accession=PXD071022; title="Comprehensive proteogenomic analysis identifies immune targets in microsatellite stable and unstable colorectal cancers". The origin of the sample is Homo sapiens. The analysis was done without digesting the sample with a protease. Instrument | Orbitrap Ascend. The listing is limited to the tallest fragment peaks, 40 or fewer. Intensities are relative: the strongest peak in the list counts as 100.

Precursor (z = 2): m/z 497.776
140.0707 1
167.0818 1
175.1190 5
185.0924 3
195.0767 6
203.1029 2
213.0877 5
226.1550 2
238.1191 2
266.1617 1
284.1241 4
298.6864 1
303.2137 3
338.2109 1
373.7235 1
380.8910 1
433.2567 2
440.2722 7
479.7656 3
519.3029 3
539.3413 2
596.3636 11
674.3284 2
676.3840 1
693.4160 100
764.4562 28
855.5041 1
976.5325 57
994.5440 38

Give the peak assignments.
y1 +R: 175.1190
y2 +K: 303.2137
y3 +H: 440.2722
y4 +V: 539.3413
y5 +G: 596.3636
y5(2+): 298.6864
y6 +P: 693.4160
y7 +A: 764.4562
y8(2+) +T: 433.2567
y6-NH3: 676.3840
b2-H2O: 213.0877
b3-H2O: 284.1241
b7-H2O: 674.3284
a2: 203.1029
precursor: 994.5440
int. HK: 266.1617
int. PGVHK: 519.3029

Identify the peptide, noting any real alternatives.
ETAPGVHKR
Confidence: 0.99

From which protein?
SH2 domain-containing protein 1A (SH2D1A, O60880), residues 67 to 75.

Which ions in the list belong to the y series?
y1, y2, y3, y4, y5, y6, y7 and y8.